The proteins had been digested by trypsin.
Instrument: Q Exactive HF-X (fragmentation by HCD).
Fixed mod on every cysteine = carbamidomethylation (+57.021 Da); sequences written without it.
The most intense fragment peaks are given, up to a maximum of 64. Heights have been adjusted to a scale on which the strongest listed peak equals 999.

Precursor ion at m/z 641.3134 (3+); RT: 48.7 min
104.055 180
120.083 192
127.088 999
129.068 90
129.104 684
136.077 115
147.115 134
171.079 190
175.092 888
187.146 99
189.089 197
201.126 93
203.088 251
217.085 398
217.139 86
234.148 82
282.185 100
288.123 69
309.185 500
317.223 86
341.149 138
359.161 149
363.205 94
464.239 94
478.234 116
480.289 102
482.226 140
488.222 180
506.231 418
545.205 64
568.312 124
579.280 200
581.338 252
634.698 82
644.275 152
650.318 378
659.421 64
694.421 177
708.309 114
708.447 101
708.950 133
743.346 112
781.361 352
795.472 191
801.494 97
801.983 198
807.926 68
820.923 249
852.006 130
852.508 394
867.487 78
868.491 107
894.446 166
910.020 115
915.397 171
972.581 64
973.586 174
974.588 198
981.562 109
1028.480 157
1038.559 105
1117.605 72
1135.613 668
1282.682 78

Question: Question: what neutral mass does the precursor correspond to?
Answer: 1920.918 Da; that is (m/z − 1.00728) times 3.

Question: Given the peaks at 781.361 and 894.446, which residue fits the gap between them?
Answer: The gap equals 113.085 and corresponds to leucine or isoleucine (L/I), which has a residue mass of 113.084.

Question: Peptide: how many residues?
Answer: Residues: 17.

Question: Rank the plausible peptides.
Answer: EHDYVVN[+0.9840]GILMATDSTR - 0.98

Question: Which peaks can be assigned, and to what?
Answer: 104.055 = M immonium, 136.077 = Y immonium, 288.123 = int. ATD, 363.205 = y3, 478.234 = y4, 506.231 = b9-NH3^2, 545.205 = b4, 579.280 = y5, 644.275 = b5, 650.318 = y6, 743.346 = b6, 781.361 = y7, 894.446 = y8, 915.397 = b8, 1028.480 = b9

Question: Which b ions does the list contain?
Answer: b4, b5, b6, b8 and b9.

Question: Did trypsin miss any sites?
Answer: No site was missed.